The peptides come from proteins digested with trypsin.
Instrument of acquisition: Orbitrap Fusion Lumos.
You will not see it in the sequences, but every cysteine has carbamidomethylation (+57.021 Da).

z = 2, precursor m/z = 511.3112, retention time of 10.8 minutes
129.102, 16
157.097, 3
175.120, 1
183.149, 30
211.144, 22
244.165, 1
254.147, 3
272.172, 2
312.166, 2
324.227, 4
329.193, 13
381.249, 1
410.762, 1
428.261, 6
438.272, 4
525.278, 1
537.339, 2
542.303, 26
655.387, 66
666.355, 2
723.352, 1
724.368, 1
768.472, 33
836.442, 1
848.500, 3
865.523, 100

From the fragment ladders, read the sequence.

Precursor record: m/z 511.3112 | charge 2+ | neutral mass 1020.608 Da.

y ladder from the C-terminus, baseline water + proton = 19.018:
y1 175.120: +156.102 = R
y2 272.172: +97.052 = P
y3 329.193: +57.021 = G
y4 428.261: +99.068 = V
y5 542.303: +114.042 = N
y6 655.387: +113.084 = L/I
y7 768.472: +113.085 = L/I
y8 865.523: +97.051 = P
Difference between MH+ and the last y ion: 156.09 = possibly R, or G + V

b series (read from the N-terminus; start 1.007, a proton):
b? 157.097: +156.090 = possibly R, or G + V
b? 254.147: +97.050 = P

Combined: <156.090>PLLNVGPR. These steps give only the mass of each gap. I and L are not distinguished.

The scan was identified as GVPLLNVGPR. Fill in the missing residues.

156.090 = GV (calculated 156.090)
Whole peptide: calculated 1020.608 Da, measured 1020.608.

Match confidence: 99%
Annotated peaks: 175.120 -> y(1); 272.172 -> y(2); 329.193 -> y(3); 428.261 -> y(4); 542.303 -> y(5); 655.387 -> y(6); 768.472 -> y(7); 865.523 -> y(8); 157.097 -> b(2); 254.147 -> b(3); 312.166 -> y(3)-NH3; 525.278 -> y(5)-NH3; 848.500 -> y(8)-NH3; 129.102 -> a(2); 183.149 -> internal PL-CO; 211.144 -> internal PL; 324.227 -> internal PLL; 438.272 -> internal PLLN; 537.339 -> internal PLLNV